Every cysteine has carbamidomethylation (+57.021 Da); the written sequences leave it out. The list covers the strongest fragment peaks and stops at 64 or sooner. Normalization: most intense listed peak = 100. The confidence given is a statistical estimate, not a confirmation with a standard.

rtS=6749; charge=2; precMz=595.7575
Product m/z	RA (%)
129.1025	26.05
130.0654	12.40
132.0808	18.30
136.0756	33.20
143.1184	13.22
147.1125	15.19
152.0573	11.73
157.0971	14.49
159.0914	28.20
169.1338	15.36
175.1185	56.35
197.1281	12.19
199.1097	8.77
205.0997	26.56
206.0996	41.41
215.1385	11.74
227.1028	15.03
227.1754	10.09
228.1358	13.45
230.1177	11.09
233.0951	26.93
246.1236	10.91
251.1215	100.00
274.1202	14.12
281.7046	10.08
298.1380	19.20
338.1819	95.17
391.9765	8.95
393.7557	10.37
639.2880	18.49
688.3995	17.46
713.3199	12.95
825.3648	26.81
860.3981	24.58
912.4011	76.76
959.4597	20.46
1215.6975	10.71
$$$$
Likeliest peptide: MFSWWDYR
P(correct): 99%
Mass error: -0.9 ppm
Matched intensity: 51%
Bonds covered: 5 of 7
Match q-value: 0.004
Source protein: Exodeoxyribonuclease III (Xth) (xthA2, Q1LP51)
Taxon: Cupriavidus metallidurans
Precursor neutral mass: 1189.500 Da
Residues whose order the peaks leave open: M1-F2, W5-D6
Annotation:
- 136.0756: imm Y
- 159.0914: imm W
- 175.1185: y1
- 246.1236: int. SW-CO
- 251.1215: a2
- 274.1202: int. SW
- 338.1819: y2
- 639.2880: y4
- 825.3648: y5
- 912.4011: y6

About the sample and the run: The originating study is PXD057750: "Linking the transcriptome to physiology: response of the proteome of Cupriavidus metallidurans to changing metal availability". The sample was sourced from Cupriavidus metallidurans CH34. Sample conditions: medium: Tris-buffered mineral salt medium with sodium gluconate. Digested with trypsin. Mass spectrometer: Orbitrap Exploris 480. Fragmentation method: HCD.